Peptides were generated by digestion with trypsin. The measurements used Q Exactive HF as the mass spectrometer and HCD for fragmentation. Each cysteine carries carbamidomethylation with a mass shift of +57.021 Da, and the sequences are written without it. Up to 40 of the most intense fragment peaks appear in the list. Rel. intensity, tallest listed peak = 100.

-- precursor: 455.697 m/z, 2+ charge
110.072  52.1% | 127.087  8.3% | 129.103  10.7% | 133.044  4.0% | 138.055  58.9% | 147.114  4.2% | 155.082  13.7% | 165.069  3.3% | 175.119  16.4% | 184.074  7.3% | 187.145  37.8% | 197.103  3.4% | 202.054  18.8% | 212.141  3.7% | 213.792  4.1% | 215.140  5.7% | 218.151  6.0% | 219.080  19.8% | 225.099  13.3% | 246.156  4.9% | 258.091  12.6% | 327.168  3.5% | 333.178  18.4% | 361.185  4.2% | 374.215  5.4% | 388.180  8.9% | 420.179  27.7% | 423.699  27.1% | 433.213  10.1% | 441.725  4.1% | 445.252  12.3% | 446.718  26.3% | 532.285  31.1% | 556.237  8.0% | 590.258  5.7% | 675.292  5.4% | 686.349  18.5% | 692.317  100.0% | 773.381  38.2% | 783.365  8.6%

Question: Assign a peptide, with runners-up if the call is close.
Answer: AM[Oxidation]CSAQAR
Confidence: confident, 99%
Lower-ranked matches: none found

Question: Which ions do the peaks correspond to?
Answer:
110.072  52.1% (?) | 127.087  8.3% (?) | 129.103  10.7% (?) | 133.044  4.0% (imm(C(cam))) | 138.055  58.9% (?) | 147.114  4.2% (?) | 155.082  13.7% (b2-64) | 165.069  3.3% (?) | 175.119  16.4% (y1) | 184.074  7.3% (?) | 187.145  37.8% (?) | 197.103  3.4% (?) | 202.054  18.8% (?) | 212.141  3.7% (?) | 213.792  4.1% (?) | 215.140  5.7% (?) | 218.151  6.0% (?) | 219.080  19.8% (b2) | 225.099  13.3% (?) | 246.156  4.9% (y2) | 258.091  12.6% (?) | 327.168  3.5% (?) | 333.178  18.4% (?) | 361.185  4.2% (?) | 374.215  5.4% (y3) | 388.180  8.9% (y7-64^2+) | 420.179  27.7% (y7^2+) | 423.699  27.1% (precursor-64^2+) | 433.213  10.1% (?) | 441.725  4.1% (?) | 445.252  12.3% (y4) | 446.718  26.3% (?) | 532.285  31.1% (y5) | 556.237  8.0% (?) | 590.258  5.7% (?) | 675.292  5.4% (y6-17) | 686.349  18.5% (?) | 692.317  100.0% (y6) | 773.381  38.2% (?) | 783.365  8.6% (?)

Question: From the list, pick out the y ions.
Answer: y1, y2, y3, y4, y5, y6 and y7.